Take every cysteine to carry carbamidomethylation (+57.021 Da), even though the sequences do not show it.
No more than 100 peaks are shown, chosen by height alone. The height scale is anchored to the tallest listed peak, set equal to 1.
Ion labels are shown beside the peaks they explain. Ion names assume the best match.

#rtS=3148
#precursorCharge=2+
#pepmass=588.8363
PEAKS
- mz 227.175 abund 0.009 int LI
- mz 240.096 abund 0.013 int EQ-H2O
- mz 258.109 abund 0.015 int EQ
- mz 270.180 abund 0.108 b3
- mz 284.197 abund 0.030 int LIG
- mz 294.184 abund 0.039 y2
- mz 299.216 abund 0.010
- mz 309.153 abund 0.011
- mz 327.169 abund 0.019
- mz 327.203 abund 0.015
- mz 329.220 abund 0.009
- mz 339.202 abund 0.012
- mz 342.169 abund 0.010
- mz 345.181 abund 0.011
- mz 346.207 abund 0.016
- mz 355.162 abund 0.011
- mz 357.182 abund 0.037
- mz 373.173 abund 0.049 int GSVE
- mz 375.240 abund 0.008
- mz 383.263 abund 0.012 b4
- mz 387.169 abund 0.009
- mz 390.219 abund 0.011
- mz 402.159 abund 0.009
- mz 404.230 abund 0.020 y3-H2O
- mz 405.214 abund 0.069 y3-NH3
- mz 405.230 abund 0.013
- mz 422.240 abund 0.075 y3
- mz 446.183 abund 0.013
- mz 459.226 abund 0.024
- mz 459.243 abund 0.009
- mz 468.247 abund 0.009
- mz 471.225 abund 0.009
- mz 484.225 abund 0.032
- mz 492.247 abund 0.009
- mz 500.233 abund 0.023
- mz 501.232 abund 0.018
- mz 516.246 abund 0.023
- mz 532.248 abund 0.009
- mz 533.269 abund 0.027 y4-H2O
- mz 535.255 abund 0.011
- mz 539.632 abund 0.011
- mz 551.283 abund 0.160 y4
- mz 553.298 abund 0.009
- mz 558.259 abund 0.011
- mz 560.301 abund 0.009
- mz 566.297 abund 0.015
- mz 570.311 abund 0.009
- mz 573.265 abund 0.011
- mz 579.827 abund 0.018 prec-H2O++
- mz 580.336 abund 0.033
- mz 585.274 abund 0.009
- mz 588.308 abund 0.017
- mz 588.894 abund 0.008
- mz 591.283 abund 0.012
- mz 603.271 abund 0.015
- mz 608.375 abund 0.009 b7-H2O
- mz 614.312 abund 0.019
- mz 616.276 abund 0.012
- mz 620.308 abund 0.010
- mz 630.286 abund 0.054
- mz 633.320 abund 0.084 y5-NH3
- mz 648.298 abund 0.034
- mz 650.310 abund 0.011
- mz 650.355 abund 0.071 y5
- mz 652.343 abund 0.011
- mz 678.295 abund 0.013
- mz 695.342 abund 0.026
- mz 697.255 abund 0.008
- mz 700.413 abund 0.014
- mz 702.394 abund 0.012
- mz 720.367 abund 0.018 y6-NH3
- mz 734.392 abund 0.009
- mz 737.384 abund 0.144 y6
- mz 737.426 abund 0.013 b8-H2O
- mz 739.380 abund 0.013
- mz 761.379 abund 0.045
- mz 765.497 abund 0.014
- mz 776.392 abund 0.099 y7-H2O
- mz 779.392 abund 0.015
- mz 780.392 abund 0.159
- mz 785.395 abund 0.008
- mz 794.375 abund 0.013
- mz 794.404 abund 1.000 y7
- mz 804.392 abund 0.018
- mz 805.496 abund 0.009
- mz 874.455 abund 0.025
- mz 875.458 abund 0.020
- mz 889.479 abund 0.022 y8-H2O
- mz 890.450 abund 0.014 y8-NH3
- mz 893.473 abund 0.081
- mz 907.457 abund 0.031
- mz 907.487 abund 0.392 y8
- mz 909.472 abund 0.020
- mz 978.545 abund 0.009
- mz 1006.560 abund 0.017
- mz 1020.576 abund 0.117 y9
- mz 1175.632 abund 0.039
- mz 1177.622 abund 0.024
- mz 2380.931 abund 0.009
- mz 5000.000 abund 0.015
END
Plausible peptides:
- GVLIGSVEQFK, probability 99%
Modified residues: none
Monoisotopic mass: 1175.6550 Da
Precursor error: +2.6 ppm
Explained intensity: 65%
Measured neutral mass: 1175.658 Da

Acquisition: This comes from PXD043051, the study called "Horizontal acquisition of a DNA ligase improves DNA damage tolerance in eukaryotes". The material is from Adineta vaga. Sample details: material: whole animal soluble protein extract. Digestion protease: trypsin. Instrument for these spectra: timsTOF Pro.